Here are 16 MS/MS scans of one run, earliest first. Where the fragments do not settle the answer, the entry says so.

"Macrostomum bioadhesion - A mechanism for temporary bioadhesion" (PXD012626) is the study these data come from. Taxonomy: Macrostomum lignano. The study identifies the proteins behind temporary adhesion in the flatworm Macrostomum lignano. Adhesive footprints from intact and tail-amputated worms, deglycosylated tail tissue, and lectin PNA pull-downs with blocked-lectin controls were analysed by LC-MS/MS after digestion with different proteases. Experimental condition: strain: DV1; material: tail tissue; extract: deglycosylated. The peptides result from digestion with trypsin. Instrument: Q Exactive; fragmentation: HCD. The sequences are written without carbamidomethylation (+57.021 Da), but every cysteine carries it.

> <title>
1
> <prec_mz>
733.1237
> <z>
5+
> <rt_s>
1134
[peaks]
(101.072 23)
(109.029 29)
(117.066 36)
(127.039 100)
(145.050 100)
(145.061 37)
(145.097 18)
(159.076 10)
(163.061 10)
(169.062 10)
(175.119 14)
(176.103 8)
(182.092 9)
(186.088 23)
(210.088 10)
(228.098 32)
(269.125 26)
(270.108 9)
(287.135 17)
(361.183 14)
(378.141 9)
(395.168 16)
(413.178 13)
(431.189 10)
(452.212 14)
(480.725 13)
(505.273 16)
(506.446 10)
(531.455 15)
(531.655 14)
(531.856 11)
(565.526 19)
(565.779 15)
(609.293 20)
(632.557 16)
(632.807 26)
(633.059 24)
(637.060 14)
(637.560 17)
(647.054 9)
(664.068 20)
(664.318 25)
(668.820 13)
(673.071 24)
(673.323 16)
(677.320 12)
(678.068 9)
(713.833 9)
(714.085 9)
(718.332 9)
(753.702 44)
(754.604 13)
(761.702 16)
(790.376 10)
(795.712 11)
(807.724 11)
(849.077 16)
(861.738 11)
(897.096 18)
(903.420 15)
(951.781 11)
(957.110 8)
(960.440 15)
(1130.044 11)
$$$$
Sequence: no confident match

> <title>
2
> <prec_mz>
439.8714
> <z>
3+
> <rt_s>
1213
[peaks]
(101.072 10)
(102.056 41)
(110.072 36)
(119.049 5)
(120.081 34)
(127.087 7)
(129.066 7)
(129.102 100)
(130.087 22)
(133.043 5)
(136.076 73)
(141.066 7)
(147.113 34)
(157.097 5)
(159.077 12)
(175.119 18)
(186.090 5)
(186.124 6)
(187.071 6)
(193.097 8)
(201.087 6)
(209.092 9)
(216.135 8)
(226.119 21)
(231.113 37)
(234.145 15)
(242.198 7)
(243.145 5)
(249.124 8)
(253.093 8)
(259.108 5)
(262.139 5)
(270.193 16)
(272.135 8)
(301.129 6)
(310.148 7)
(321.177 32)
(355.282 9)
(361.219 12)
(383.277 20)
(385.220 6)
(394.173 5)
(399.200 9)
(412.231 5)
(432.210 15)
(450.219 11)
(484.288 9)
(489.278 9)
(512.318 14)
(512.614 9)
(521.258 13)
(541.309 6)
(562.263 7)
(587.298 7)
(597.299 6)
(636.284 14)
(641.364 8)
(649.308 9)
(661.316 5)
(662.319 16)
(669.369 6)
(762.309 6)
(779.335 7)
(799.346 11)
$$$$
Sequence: EFNKYDAESSK (high)
Marked peaks: 102.06 = a1+, 120.08 = immonium F, 129.10 = y1-H2O+, 130.09 = y1-NH3+, 136.08 = immonium Y, 147.11 = y1+, 216.14 = y2-H2O+, 234.15 = y2+, 249.12 = a2+, 259.11 = b2-H2O+, 321.18 = y3+, 432.21 = y4-H2O+, 450.22 = y4+, 521.26 = y5+, 636.28 = y6+, 779.34 = b6-H2O+, 799.35 = y7+

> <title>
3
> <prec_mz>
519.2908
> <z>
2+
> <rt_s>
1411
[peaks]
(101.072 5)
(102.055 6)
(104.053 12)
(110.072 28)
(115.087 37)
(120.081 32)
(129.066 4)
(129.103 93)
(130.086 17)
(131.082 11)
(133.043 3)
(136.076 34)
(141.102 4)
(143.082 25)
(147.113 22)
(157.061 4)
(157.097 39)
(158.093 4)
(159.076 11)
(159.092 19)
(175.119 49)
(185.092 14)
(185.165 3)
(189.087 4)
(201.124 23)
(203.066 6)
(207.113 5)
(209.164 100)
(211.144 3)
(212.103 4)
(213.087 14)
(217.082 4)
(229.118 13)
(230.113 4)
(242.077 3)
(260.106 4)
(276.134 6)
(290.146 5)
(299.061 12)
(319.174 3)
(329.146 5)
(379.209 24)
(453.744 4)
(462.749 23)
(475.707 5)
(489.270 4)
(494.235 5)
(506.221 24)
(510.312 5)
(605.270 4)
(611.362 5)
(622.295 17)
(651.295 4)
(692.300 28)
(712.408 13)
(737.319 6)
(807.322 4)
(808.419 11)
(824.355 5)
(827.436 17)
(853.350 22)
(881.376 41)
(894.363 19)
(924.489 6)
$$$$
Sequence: LPDTTHVVR (fairly high)
Marked peaks: 110.07 = immonium H, 158.09 = y1-NH3+, 175.12 = y1+, 211.14 = b2+, 453.74 = y8-H2O++, 462.75 = y8++, 510.31 = y4+, 611.36 = y5+, 712.41 = y6+, 827.44 = y7+, 924.49 = y8+

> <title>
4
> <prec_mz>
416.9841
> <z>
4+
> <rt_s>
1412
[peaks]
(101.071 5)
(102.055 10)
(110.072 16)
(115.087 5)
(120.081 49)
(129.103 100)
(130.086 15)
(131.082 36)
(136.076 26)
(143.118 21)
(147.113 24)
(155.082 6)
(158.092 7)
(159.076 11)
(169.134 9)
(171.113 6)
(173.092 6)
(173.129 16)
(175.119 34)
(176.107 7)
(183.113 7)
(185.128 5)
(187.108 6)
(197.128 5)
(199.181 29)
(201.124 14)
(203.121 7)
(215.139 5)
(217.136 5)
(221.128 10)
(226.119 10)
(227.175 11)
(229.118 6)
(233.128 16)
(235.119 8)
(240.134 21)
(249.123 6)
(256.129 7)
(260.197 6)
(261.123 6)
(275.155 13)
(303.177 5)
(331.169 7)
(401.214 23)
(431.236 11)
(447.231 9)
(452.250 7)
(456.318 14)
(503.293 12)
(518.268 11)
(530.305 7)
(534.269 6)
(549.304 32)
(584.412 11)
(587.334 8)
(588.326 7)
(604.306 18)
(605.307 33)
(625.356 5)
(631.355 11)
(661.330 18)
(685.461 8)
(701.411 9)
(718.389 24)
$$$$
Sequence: SAEKPQKPHIPGTFK (fairly high)
Marked peaks: 101.07 = immonium Q, 102.06 = immonium E, 110.07 = immonium H, 120.08 = immonium F, 129.10 = y1-H2O+, 130.09 = y1-NH3+, 131.08 = a2+, 147.11 = y1+, 159.08 = b2+, 256.13 = int PGT, 275.16 = y5++, 452.25 = y4+, 549.30 = y5+, 588.33 = int PQKPH, 625.36 = y11++, 701.41 = int PQKPHI

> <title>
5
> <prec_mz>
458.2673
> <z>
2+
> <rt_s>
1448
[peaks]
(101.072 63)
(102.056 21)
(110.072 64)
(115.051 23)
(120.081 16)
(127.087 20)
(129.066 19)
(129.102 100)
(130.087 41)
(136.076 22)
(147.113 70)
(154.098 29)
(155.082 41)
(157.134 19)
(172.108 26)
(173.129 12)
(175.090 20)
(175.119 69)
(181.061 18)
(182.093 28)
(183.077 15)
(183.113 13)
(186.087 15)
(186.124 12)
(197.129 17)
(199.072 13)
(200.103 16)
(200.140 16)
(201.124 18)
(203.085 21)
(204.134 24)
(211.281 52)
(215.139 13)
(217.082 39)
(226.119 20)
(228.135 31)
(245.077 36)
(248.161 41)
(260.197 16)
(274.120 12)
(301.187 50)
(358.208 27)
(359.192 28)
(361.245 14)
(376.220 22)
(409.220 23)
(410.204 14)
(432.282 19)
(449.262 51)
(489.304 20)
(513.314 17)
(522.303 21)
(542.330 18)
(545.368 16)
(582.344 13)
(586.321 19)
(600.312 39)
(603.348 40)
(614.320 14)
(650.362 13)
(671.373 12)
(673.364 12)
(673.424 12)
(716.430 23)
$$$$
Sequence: GGQQIATLK (high)
Species: Macrostomum lignano
Marked peaks: 101.07 = immonium Q, 115.05 = b2+, 129.10 = y1-H2O+, 130.09 = y1-NH3+, 147.11 = y1+, 260.20 = y2+, 361.25 = y3+, 432.28 = y4+, 449.26 = p-H2O++, 545.37 = y5+, 673.42 = y6+

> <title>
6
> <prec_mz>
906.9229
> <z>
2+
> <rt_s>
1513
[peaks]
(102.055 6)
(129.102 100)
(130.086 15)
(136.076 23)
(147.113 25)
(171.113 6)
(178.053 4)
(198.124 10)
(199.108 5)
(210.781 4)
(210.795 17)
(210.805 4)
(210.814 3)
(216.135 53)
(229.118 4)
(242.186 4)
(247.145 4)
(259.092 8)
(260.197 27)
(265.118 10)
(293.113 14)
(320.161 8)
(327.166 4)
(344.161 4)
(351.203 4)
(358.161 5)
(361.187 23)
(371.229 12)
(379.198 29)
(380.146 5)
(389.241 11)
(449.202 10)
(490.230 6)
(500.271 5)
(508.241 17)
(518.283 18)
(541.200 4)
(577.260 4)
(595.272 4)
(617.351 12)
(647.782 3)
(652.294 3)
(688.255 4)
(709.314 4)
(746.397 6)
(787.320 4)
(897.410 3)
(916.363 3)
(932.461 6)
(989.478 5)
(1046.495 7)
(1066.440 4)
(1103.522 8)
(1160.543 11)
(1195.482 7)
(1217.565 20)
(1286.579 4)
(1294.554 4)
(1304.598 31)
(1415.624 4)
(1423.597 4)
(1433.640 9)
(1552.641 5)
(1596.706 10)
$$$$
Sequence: not identified

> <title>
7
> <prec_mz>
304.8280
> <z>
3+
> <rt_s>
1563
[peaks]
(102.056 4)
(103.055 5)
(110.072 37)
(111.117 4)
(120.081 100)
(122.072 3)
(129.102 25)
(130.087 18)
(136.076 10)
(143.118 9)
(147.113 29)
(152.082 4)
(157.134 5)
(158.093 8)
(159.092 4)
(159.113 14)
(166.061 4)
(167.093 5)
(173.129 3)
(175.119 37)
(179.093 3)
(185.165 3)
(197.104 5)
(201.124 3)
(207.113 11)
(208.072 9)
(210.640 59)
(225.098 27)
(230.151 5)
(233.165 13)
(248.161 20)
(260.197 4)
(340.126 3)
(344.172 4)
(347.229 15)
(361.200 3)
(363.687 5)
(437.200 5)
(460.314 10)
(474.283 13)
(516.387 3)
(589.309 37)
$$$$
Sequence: VSHDIWR (fairly high)
Marked peaks: 110.07 = immonium H, 158.09 = y1-NH3+, 159.09 = immonium W, 159.11 = a2+, 175.12 = y1+, 340.13 = int SHD, 344.17 = y2-NH3+, 361.20 = y2+, 363.69 = y5++, 474.28 = y3+, 589.31 = y4+

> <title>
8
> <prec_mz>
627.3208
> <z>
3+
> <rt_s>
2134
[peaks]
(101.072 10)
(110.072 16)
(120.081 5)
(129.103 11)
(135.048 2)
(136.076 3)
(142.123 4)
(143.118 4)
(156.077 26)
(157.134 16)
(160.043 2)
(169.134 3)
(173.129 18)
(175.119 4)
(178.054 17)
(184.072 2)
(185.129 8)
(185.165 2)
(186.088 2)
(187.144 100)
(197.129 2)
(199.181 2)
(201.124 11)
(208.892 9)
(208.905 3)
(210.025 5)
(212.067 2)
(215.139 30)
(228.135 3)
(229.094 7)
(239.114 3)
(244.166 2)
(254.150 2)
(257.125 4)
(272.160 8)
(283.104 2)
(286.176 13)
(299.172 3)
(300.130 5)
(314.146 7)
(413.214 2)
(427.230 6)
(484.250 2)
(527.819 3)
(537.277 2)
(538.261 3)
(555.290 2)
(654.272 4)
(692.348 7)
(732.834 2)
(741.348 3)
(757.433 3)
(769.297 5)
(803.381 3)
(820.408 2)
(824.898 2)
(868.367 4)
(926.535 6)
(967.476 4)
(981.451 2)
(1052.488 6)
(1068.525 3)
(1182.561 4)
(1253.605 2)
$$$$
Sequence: no reliable match

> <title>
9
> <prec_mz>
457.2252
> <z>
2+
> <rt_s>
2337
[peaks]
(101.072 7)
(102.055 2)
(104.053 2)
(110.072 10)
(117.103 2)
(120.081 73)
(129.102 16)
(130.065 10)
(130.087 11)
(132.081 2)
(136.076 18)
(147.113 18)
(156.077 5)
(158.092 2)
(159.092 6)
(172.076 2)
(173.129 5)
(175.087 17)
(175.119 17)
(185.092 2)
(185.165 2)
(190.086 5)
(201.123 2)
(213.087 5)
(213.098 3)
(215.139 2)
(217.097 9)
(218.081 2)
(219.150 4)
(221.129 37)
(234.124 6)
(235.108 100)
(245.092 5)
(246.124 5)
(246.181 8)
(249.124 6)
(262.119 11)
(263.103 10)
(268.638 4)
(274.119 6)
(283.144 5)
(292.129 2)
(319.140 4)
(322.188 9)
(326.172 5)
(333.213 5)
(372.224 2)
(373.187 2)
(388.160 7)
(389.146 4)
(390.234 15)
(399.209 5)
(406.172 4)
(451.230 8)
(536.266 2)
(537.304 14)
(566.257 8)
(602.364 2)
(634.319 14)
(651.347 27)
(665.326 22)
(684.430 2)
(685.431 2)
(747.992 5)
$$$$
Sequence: DFNFGSVK (fairly high)
Marked peaks: 120.08 = immonium F, 129.10 = y1-H2O+, 130.09 = y1-NH3+, 147.11 = y1+, 234.12 = int FN-CO, 235.11 = a2+, 245.09 = b2-H2O+, 246.18 = y2+, 262.12 = int FN, 263.10 = b2+, 274.12 = int FGS-H2O, 292.13 = int FGS, 319.14 = int NFG, 333.21 = y3+, 372.22 = y4-H2O+, 390.23 = y4+, 406.17 = int NFGS, 537.30 = y5+, 634.32 = y6-NH3+, 651.35 = y6+

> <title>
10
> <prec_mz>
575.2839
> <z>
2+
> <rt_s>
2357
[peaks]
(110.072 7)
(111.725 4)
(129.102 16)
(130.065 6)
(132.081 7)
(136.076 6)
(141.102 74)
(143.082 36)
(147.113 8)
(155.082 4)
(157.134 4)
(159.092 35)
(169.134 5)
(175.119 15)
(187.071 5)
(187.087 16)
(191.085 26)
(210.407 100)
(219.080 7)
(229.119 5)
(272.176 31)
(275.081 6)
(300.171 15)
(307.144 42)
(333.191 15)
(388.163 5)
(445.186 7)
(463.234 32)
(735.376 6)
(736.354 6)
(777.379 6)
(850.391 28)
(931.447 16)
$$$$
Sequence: LWNCLGVCK (medium)
Marked peaks: 129.10 = y1-H2O+, 147.11 = y1+, 159.09 = immonium W, 272.18 = a2+, 300.17 = b2+, 307.14 = y2+, 388.16 = int NCL, 445.19 = int NCLG, 463.23 = y4+, 736.35 = y6+, 850.39 = y7+

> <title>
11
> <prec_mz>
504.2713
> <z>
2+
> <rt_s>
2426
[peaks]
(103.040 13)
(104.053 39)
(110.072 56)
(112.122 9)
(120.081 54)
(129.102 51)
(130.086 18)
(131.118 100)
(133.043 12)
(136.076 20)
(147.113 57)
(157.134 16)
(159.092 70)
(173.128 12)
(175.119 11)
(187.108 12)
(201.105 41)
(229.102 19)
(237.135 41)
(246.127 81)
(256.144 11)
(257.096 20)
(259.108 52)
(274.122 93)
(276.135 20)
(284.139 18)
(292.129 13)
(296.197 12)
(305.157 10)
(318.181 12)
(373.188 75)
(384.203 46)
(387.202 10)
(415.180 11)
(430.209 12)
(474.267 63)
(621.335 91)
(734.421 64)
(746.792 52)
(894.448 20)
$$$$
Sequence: ICLFGGNVK (fairly high)
Marked peaks: 120.08 = immonium F, 129.10 = y1-H2O+, 130.09 = y1-NH3+, 133.04 = immonium C(cam), 147.11 = y1+, 246.13 = a2+, 274.12 = b2+, 318.18 = int LFG, 387.20 = b3+, 474.27 = y5+, 621.34 = y6+, 734.42 = y7+, 894.45 = y8+

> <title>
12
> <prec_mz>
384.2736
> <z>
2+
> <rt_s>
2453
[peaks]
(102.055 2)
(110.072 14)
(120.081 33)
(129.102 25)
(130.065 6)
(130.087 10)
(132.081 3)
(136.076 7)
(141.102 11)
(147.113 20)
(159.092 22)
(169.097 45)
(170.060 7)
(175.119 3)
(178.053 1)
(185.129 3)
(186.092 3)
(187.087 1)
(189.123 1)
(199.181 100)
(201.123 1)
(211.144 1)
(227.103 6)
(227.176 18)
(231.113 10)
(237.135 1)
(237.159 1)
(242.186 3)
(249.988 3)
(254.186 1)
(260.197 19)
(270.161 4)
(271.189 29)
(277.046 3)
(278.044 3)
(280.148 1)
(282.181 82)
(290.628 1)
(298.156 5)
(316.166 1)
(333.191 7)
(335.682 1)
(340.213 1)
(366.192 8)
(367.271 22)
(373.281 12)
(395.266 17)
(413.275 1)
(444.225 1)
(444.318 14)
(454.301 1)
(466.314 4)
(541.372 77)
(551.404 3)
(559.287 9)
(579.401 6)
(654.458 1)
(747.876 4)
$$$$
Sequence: LLPALIK (fairly high)
Marked peaks: 129.10 = y1-H2O+, 130.09 = y1-NH3+, 141.10 = int PA-CO, 147.11 = y1+, 169.10 = int PA, 185.13 = int AL, 199.18 = a2+, 211.14 = int LP, 227.18 = b2+, 242.19 = y2-H2O+, 260.20 = y2+, 271.19 = y5++, 282.18 = int LPA, 367.27 = a4+, 373.28 = y3+, 395.27 = b4+, 444.32 = y4+, 541.37 = y5+, 654.46 = y6+

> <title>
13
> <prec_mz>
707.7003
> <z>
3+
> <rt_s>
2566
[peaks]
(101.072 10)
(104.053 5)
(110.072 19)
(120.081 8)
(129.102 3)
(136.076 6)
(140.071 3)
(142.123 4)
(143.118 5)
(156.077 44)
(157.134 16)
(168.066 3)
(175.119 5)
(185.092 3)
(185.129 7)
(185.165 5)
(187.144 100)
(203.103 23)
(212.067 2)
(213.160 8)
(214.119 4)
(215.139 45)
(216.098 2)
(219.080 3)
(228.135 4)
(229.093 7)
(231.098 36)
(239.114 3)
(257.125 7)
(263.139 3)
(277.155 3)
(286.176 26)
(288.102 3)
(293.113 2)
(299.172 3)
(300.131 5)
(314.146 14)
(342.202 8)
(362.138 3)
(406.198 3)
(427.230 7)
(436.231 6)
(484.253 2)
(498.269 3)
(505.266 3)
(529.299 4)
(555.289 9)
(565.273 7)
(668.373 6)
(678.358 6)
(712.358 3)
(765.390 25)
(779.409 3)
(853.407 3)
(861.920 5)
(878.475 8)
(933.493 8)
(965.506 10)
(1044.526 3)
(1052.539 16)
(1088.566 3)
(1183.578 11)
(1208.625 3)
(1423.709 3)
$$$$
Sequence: not identified

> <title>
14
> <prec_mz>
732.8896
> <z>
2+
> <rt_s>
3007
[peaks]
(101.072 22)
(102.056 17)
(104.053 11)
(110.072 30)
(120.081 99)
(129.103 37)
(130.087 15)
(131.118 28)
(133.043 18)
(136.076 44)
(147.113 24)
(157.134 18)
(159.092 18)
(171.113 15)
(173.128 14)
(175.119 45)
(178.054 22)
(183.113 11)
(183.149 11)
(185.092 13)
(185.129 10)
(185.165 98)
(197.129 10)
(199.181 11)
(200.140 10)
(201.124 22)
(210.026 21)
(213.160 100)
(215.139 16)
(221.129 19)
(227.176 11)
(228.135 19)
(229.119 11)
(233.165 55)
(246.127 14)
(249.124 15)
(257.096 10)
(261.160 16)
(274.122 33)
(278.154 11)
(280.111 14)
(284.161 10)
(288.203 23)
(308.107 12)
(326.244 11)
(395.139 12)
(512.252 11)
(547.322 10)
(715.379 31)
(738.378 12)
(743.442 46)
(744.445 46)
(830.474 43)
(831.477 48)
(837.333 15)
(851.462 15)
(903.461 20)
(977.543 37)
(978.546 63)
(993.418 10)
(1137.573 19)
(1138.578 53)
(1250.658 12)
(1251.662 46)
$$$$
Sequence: not identified

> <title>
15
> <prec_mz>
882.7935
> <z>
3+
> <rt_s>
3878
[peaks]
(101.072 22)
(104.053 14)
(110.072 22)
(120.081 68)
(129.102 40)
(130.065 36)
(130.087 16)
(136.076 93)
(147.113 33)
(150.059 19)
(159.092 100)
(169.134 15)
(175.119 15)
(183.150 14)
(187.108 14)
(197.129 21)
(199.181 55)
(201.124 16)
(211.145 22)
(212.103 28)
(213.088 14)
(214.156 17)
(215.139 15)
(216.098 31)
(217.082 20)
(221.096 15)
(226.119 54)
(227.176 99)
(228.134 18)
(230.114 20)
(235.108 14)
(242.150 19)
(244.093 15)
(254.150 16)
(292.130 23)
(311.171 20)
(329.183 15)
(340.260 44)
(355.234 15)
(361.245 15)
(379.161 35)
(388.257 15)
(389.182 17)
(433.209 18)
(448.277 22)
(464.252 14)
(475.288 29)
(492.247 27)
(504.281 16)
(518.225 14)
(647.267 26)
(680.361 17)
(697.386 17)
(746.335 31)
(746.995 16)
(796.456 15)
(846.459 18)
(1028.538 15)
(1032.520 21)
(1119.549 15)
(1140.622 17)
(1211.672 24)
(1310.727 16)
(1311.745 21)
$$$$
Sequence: QLIDQVVQTALSETSDAEEISAAVK isolated at M+1 (fairly high)
Marked peaks: 101.07 = a1+, 129.10 = y1-H2O+, 130.09 = y1-NH3+, 147.11 = y1+, 214.16 = a2+, 242.15 = b2+, 355.23 = b3+, 388.26 = y4+, 475.29 = y5+, 680.36 = b6-NH3+, 697.39 = b6+, 796.46 = b7+, 846.46 = y8+, 1032.52 = y10+, 1119.55 = y11+

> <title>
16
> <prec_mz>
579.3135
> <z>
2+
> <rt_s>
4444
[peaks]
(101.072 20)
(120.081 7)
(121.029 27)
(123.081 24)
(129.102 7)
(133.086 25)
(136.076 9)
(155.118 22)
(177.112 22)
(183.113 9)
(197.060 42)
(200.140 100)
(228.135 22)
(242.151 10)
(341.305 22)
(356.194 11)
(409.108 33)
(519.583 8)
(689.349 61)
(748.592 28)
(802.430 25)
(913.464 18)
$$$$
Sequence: no peptide assigned